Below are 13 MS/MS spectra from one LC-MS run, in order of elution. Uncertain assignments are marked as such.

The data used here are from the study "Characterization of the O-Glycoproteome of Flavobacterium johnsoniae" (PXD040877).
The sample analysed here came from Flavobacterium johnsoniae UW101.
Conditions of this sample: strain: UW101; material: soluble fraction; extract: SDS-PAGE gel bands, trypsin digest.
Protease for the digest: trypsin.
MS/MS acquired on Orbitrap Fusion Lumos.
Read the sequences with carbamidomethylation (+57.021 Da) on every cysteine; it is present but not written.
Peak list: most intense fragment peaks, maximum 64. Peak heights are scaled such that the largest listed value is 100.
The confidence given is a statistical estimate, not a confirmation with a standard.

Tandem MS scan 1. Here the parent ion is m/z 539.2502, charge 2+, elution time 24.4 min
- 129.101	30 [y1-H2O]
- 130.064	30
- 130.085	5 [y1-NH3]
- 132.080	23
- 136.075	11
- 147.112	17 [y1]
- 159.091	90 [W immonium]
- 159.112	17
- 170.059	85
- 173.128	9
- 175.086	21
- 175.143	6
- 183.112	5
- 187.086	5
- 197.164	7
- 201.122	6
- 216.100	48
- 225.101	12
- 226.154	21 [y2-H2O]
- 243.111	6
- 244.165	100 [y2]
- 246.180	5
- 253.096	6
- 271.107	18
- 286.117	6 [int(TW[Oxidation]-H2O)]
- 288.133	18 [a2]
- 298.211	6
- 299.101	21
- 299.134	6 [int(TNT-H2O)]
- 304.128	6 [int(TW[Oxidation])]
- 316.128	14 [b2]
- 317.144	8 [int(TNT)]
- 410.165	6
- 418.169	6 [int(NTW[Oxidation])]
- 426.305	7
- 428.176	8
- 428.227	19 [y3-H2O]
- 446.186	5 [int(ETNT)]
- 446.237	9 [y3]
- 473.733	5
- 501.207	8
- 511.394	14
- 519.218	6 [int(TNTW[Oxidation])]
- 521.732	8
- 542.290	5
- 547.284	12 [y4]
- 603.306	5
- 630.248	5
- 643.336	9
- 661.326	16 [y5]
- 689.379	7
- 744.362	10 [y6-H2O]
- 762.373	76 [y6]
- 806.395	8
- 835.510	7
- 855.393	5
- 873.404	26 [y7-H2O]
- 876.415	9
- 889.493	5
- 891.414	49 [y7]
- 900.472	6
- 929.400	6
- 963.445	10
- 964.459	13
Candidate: WETNTW[Oxidation]PK (prob. 0.75)

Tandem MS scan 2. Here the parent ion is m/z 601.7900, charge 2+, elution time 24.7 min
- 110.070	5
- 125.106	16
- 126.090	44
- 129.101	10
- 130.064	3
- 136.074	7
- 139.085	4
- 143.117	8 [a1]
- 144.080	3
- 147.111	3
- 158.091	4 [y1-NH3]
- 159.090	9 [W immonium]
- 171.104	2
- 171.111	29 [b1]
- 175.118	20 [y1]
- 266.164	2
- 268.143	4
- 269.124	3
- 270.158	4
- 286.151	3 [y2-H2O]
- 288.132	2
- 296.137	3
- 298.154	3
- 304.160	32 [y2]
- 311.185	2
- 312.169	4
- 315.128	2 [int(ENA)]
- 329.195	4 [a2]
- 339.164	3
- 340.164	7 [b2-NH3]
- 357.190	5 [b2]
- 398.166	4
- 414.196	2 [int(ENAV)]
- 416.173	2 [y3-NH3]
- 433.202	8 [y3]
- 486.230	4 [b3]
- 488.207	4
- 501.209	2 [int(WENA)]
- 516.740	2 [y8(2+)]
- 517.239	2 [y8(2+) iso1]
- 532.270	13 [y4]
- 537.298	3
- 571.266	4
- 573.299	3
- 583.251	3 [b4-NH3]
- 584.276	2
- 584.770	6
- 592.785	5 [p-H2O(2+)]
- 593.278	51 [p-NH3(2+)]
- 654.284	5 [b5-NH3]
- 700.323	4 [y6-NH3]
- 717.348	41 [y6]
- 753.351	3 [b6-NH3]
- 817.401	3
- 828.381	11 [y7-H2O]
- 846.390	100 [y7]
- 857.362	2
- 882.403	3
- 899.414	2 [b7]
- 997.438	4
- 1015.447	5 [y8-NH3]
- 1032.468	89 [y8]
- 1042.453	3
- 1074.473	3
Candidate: [Acetyl]-KWENAVEER (prob. 0.90)
Protein match: Phosphoribosylformylglycinamidine synthase (purL, A5FAQ1)

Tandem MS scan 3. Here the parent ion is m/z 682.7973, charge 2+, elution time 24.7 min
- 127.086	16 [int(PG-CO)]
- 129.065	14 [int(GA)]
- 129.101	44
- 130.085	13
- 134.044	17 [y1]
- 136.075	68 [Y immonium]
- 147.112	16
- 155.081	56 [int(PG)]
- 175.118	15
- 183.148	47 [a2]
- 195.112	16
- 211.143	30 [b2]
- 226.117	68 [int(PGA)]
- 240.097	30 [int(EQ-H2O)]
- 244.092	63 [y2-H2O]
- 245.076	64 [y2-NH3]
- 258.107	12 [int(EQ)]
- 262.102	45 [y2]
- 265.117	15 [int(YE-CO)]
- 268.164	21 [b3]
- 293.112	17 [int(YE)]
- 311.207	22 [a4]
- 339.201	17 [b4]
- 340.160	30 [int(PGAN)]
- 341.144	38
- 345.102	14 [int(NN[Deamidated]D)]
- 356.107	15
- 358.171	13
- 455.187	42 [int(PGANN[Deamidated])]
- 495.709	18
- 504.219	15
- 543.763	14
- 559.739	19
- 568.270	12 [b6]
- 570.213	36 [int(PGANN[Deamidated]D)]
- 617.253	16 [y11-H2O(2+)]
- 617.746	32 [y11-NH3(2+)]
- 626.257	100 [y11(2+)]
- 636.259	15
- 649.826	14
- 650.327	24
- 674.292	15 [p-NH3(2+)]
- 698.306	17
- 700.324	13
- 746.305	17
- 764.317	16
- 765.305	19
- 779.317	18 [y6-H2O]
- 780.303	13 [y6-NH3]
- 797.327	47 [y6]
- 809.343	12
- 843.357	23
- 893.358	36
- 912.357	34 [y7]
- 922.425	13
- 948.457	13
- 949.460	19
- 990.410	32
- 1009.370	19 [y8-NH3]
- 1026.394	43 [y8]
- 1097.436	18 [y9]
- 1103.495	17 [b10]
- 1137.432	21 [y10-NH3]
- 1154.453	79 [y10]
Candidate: LPGANN[Deamidated]DKYEQD (prob. 0.98)
Protein match: Cupin domain-containing protein (Fjoh_0348, A5FN43)

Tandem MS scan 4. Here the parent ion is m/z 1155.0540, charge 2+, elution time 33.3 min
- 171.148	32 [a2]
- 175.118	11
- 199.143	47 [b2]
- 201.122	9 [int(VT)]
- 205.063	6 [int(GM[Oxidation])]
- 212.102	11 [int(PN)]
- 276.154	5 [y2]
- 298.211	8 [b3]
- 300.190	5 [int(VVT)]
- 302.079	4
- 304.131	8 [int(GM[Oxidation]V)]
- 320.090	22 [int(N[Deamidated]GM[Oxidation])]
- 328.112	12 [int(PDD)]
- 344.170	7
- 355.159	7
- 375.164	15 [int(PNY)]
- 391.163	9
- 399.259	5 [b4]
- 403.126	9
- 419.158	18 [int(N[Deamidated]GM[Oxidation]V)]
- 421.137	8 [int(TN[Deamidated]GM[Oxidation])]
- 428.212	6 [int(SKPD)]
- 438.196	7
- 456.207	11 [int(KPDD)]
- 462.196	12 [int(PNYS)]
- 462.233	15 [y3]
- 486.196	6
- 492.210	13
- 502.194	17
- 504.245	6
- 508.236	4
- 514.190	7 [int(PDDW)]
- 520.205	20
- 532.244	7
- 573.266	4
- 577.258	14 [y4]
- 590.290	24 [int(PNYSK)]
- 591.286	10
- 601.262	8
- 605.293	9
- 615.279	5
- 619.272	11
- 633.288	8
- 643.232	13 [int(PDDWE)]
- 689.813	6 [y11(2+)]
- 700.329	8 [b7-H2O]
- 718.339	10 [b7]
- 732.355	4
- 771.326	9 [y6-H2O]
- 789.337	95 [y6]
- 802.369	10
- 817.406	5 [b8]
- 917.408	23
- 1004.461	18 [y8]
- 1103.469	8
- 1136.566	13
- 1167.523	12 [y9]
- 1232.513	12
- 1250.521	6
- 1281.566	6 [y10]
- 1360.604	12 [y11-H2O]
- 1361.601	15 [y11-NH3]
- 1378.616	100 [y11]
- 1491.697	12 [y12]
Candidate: VVVTN[Deamidated]GM[Oxidation]VIPNYSKPDDWEK via the M+1 peak (prob. 0.90)
Protein match: Urocanate hydratase (hutU, A5FIN3)

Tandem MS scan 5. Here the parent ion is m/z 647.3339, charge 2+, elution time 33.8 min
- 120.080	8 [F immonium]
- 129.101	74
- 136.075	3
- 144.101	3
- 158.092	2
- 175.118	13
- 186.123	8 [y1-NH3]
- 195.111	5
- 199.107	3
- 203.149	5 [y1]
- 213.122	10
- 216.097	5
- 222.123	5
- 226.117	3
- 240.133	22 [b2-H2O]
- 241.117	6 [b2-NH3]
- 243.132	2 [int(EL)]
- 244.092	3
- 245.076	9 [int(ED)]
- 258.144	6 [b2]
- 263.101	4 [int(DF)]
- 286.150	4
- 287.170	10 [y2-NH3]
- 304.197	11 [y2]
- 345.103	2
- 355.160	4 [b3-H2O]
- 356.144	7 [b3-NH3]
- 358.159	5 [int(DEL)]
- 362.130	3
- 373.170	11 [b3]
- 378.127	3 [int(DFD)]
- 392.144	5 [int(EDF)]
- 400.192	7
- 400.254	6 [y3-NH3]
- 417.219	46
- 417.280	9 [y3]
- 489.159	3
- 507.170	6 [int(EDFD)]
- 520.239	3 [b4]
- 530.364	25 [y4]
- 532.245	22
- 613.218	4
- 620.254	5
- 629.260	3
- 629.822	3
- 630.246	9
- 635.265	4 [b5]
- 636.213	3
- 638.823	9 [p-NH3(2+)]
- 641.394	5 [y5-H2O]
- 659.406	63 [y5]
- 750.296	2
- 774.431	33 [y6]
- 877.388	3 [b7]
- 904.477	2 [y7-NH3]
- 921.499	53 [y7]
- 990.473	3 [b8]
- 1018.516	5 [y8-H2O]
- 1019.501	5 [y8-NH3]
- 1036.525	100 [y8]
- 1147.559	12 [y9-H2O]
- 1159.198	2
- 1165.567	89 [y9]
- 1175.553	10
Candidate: KEDFDELLTR[Dimethyl] (prob. 0.85)
Protein match: Carbamoyl-phosphate synthase, large subunit (carB, A5FNT7)

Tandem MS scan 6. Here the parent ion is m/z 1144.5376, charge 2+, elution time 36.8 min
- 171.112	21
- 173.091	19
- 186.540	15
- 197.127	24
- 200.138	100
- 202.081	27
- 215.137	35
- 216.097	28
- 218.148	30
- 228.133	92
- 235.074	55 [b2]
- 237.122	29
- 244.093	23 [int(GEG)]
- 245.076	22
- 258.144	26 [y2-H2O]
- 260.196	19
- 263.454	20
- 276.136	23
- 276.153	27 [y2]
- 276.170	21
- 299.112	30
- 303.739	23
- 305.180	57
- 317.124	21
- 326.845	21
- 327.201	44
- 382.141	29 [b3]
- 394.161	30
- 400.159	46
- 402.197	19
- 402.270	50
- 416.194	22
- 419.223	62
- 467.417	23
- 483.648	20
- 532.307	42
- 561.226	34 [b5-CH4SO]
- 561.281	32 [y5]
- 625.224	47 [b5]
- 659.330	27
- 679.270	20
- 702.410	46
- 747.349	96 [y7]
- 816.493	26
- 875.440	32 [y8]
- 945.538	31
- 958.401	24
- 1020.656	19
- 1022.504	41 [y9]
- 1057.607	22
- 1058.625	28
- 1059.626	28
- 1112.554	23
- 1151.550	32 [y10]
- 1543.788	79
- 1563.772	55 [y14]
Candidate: M[Oxidation]SFNEVGIEIEFKGEGIDEK via the M+1 peak (prob. 0.99)
Protein match: GDP-mannose 4,6-dehydratase (gmd, A5FN45)

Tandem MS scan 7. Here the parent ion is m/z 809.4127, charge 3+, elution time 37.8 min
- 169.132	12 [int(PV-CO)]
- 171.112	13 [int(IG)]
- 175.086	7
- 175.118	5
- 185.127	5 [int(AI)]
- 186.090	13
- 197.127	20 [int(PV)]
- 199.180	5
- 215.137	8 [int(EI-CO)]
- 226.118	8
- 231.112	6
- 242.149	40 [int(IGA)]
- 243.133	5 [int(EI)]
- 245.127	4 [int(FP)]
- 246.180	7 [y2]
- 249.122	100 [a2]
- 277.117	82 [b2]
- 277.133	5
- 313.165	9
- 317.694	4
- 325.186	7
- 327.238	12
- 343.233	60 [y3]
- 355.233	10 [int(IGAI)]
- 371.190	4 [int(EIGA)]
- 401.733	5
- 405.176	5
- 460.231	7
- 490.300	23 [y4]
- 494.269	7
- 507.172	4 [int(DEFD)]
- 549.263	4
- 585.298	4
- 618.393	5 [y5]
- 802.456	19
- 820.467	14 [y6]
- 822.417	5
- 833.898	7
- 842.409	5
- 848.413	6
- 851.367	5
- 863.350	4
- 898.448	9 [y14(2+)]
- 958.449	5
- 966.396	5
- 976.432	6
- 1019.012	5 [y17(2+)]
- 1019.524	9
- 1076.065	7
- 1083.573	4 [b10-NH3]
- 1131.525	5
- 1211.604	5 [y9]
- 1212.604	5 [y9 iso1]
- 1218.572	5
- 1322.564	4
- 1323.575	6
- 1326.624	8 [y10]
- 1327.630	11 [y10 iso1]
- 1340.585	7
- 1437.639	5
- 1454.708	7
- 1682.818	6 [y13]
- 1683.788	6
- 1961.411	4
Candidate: FEIGAIINNKDEFDW[Oxidation]KFPVK (prob. 0.75)

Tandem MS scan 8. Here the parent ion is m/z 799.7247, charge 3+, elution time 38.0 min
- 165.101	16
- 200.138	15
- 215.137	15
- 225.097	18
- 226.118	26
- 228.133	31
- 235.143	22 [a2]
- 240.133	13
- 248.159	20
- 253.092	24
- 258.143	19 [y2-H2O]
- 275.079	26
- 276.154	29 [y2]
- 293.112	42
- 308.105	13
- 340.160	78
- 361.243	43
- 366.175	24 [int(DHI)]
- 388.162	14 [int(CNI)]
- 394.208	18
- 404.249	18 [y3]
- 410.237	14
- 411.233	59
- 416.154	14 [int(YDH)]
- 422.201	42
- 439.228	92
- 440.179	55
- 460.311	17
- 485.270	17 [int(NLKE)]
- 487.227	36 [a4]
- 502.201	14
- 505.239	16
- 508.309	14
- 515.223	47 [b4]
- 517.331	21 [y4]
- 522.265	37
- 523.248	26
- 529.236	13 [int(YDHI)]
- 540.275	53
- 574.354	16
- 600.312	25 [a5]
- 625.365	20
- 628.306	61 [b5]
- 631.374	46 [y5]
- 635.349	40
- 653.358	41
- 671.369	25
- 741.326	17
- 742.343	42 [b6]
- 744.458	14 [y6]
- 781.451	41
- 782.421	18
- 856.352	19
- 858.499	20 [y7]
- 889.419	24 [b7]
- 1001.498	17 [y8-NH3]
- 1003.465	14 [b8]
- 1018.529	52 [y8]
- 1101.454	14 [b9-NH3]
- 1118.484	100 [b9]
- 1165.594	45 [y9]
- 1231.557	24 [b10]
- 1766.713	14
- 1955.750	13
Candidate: VYDHINFNDIFCNINLKEK via the M+1 peak (prob. 0.99)
Protein match: Molecular chaperone HSP90 family-like protein (Fjoh_2572, A5FGS4)

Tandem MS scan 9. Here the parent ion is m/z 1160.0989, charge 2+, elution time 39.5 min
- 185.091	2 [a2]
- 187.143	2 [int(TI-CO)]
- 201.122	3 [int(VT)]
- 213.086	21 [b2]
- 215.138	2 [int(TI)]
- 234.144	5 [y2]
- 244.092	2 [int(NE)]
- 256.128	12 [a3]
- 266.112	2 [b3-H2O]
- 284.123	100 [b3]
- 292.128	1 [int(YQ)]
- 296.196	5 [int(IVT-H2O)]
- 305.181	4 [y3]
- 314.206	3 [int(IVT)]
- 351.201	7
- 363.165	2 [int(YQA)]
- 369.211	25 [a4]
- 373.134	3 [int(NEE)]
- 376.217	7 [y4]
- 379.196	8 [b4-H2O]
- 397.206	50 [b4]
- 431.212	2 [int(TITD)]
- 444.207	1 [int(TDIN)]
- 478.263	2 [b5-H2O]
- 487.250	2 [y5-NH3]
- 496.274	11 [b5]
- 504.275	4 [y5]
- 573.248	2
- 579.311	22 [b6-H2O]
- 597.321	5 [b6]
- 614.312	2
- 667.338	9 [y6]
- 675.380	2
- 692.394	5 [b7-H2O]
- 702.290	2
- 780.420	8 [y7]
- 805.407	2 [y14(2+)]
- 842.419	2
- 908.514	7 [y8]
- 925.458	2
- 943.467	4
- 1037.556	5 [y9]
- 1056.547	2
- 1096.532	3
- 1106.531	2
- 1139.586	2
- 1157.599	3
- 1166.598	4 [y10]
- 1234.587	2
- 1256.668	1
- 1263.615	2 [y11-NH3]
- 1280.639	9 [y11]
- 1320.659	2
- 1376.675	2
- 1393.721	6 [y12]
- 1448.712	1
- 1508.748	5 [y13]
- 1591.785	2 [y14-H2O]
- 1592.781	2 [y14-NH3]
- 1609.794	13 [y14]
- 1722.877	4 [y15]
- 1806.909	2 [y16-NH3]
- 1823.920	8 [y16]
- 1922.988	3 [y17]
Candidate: [Delta:H(2)C(2)]-EGAIVTITDINEEKLYQAASK (prob. 0.90)
Protein match: Leucine dehydrogenase (Fjoh_2201, A5FHT8)

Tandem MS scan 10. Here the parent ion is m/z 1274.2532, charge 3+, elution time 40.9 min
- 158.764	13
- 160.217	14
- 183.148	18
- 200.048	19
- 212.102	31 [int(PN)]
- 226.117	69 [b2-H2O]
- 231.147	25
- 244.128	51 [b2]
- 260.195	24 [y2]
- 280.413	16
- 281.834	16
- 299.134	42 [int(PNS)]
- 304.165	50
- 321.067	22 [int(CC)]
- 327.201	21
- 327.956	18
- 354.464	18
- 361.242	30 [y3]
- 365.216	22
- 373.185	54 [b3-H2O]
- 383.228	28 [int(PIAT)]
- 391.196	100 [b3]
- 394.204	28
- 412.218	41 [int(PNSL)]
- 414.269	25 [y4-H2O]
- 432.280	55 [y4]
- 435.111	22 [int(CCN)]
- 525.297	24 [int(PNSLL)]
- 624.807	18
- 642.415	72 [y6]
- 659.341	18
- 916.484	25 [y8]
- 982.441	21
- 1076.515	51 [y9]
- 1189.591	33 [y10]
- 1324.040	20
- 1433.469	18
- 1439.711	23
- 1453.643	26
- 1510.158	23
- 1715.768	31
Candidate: DKFPNSLLLESSDYHGNDNSFSYICCNPIATIK via the M+1 peak (prob. 0.40); or DKFPNSLLLESSDYHGNDN[Deamidated]SFSYICCNPIATIK (prob. 0.25); or DKFPNSLLLESSDYHGN[Deamidated]DNSFSYICCNPIATIK (prob. 0.20)
Protein match: Anthranilate synthase component 1 (Fjoh_4890, A5FA83)

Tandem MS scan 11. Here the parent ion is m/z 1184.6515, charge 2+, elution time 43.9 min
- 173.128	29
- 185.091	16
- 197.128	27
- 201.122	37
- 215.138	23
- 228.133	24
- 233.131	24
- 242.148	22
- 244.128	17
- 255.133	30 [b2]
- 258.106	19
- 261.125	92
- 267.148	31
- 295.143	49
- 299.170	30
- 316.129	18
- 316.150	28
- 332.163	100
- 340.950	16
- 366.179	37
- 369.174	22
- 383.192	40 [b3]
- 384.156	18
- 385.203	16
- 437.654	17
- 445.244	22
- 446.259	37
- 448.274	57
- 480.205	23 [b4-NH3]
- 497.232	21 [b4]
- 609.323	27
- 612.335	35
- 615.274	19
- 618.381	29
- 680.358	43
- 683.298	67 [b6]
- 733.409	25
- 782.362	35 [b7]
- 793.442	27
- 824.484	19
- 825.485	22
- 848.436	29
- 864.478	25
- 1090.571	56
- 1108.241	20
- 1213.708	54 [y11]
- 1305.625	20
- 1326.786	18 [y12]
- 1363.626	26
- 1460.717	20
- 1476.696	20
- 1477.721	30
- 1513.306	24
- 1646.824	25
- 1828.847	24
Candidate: [Delta:H(2)C(2)]-VEQNEGVFIIPSSVQIIVDKK (prob. 0.40)

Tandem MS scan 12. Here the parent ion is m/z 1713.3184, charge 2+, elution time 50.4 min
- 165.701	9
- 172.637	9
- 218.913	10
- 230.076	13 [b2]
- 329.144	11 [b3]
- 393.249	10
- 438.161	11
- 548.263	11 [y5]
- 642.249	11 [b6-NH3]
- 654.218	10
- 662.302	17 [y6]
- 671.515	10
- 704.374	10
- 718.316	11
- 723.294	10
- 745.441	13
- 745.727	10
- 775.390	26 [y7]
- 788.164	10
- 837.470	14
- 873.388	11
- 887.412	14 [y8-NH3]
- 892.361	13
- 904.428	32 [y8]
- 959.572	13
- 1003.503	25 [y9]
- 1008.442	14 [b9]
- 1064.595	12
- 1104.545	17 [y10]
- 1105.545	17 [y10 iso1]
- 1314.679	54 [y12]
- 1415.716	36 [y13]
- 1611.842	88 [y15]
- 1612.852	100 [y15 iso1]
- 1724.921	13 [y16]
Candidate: DNVGCISYVSN[Deamidated]DFEVIPVTPLTVELNTDNAK via the M+1 peak (prob. 0.85); or DNVGCISYVSNDFEVIPVTPLTVELNTDNAK via the M+2 peak (prob. 0.05)
Protein match: SprB (sprB, A1E5U5)

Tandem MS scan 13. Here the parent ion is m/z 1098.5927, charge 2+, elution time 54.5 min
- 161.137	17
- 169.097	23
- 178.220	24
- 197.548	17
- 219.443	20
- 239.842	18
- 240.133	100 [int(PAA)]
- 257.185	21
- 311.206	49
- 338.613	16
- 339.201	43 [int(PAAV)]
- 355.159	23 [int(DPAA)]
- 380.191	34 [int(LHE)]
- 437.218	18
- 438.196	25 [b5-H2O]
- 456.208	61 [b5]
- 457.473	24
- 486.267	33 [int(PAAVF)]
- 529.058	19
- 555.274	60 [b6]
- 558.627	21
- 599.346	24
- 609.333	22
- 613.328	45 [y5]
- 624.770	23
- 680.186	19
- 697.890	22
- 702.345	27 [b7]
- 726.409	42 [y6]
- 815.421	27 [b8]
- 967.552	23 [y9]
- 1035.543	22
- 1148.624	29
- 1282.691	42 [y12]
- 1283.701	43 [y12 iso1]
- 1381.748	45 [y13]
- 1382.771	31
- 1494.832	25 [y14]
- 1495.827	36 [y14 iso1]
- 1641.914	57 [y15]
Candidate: TDPAAVFIVATE[Methyl]AGILHELSK (prob. 0.40)